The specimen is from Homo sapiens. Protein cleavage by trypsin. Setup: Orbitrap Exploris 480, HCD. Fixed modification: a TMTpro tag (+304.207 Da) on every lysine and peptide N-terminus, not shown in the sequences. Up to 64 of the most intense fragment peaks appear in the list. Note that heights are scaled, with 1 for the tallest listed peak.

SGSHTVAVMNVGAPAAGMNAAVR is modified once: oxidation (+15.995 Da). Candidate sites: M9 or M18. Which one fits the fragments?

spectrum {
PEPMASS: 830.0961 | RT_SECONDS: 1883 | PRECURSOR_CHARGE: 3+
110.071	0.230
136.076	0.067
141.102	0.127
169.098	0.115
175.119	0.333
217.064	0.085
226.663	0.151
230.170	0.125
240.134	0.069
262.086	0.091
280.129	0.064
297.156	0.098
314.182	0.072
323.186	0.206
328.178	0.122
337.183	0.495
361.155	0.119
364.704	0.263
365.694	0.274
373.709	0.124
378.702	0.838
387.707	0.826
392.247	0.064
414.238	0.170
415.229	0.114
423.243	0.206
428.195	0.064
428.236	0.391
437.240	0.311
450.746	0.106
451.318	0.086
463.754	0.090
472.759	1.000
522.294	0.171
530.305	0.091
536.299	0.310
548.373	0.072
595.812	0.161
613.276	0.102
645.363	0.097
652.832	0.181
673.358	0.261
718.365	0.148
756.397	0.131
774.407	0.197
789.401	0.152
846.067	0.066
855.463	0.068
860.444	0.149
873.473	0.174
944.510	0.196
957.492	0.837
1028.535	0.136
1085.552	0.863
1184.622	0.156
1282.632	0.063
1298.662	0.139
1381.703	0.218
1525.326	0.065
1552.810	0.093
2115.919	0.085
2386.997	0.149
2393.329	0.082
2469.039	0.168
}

Modification site M9, peptide SGSHTVAVM(ox)NVGAPAAGMNAAVR. Judged by b10++ at 652.832, y10 at 957.492 and y12 at 1085.552, the fit is to M9 and not to M18.

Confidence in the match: 99%
Peak annotations: imm H = 110.07 | AP-CO internal = 141.10 | AP internal = 169.10 | y1 = 175.12 | APA internal = 240.13 | M(ox)N internal = 262.09 | GAPA internal = 297.16 | b4-H2O++ = 328.18 | b4++ = 337.18 | VM(ox)N internal = 361.16 | b5-H2O++ = 378.70 | b5++ = 387.71 | b1 = 392.25 | PAAGM internal = 428.20 | b6-H2O++ = 428.24 | b6++ = 437.24 | b7-H2O++ = 463.75 | b7++ = 472.76 | b8++ = 522.29 | y5 = 530.31 | b3 = 536.30 | b9++ = 595.81 | a4 = 645.36 | b10++ = 652.83 | b4 = 673.36 | y7 = 718.37 | b5-H2O = 756.40 | b5 = 774.41 | y8 = 789.40 | b6-H2O = 855.46 | y9 = 860.44 | b6 = 873.47 | b7 = 944.51 | y10 = 957.49 | y11 = 1028.54 | y12 = 1085.55 | y13 = 1184.62 | y14 = 1298.66 | y15-CH4SO = 1381.70